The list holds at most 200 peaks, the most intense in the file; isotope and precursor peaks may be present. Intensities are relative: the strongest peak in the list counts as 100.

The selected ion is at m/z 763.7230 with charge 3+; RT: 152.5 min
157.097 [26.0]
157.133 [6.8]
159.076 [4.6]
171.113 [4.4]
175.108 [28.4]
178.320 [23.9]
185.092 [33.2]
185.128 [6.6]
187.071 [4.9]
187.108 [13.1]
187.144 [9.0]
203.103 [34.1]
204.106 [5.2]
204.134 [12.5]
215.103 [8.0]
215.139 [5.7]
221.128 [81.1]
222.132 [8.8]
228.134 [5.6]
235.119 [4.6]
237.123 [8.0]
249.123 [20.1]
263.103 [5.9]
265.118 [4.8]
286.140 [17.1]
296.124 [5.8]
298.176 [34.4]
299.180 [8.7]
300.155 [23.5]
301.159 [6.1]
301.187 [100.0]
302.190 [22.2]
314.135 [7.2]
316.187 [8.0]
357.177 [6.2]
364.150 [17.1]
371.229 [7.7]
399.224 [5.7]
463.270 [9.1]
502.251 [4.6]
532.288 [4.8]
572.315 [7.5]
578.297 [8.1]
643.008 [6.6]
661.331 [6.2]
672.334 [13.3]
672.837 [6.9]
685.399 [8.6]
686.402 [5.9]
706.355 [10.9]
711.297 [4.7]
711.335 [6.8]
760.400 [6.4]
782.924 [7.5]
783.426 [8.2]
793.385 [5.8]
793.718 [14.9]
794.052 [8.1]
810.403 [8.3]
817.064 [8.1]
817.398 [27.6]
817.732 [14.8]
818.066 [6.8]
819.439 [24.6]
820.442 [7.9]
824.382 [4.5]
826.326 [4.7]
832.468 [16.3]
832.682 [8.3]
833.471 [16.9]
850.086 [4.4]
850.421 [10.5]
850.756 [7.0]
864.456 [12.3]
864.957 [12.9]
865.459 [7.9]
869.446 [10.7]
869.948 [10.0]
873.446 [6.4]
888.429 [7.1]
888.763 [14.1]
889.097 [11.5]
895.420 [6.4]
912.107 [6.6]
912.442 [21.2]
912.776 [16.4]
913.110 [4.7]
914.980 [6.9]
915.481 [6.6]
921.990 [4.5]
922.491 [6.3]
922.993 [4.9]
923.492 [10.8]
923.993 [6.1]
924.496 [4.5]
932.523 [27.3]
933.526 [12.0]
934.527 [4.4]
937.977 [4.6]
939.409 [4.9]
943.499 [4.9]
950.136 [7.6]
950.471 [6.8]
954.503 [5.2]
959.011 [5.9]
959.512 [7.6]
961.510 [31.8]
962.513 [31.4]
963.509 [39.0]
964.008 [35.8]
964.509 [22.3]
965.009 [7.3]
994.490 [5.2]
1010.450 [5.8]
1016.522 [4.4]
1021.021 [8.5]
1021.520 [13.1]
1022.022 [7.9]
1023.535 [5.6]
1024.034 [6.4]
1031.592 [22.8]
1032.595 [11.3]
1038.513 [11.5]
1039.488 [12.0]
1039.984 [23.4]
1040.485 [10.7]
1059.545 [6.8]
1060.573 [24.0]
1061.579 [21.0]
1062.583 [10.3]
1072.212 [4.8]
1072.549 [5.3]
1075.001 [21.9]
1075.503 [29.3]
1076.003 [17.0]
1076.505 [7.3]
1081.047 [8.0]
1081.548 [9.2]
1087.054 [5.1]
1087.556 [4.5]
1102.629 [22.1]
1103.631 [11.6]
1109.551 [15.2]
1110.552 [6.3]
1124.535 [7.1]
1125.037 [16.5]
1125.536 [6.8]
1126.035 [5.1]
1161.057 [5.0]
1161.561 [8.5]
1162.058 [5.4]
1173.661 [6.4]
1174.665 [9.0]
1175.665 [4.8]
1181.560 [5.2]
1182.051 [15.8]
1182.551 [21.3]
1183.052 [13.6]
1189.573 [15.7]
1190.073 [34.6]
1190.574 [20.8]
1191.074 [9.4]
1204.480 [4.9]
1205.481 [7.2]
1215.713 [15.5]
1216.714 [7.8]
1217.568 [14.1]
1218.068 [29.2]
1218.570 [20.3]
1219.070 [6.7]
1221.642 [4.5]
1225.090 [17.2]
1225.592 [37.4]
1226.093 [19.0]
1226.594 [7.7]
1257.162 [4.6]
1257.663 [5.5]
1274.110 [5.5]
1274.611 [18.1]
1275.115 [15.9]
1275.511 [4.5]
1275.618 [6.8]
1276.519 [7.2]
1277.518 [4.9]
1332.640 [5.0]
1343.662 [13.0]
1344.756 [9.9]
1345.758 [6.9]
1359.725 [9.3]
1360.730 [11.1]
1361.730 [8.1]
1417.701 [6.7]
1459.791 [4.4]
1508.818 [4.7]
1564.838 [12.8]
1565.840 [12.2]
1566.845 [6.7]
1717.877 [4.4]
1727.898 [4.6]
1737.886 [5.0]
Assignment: TFDPTYGYELAVIIQDGMKK
Confidence: secure
Mods: none
Molecular formula: C105H161N23O32S
Matched intensity: 25%
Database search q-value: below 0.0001
Measured neutral mass: 2288.147 Da
Order taken from the database: T1-F2, G7-Y8, G17-K20
Ions assigned:
- y4, 463.270
- y5, 578.297
- y6, 706.355
- y7, 819.439
- y8, 932.523
- y9, 1031.592
- y10, 1102.629
- y11, 1215.713
- y12, 1344.756
- y14, 1564.838
- y14++, 782.924
- y15, 1727.898
- y15++, 864.456
- y16++, 914.980
- y17++, 963.509
- y18++, 1021.021
- b2, 249.123
- b3, 364.150
- y17-H2O++, 954.503
- a2, 221.128
- internal DPT-H2O, 296.124
- internal DPT, 314.135
- internal IQD, 357.177
- internal PTYGYE, 711.297
- a2 isotope, 222.132
- y14++ isotope, 783.426
- y7 isotope, 820.442
- y15++ isotope, 864.957
- y15++ 2nd isotope, 865.459
- y16++ isotope, 915.481
- y8 isotope, 933.526
- y8 2nd isotope, 934.527
- y17++ isotope, 964.008
- y17++ 2nd isotope, 964.509
- y17++ 3rd isotope, 965.009
- y18++ isotope, 1021.520
- y18++ 2nd isotope, 1022.022
- y9 isotope, 1032.595
- y10 isotope, 1103.631
- y11 isotope, 1216.714
- y12 isotope, 1345.758
- y14 isotope, 1565.840
- y14 2nd isotope, 1566.845
Probable co-eluting peptide: TTLADVAGC(+57.02)DEAKEEVGELVEFLRDPGK, 4+, precursor 762.88. Ions: b2 203.103, y2 204.134, y3 301.187, b3 316.187, b5 502.251, y5 572.315, y6 685.399, y7 832.468, y8 961.510, y9 1060.573, y10 1173.661, y12 1359.725

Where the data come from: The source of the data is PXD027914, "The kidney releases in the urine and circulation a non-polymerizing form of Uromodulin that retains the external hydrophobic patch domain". Enzyme used for proteolysis: trypsin. The fragmentation method was HCD.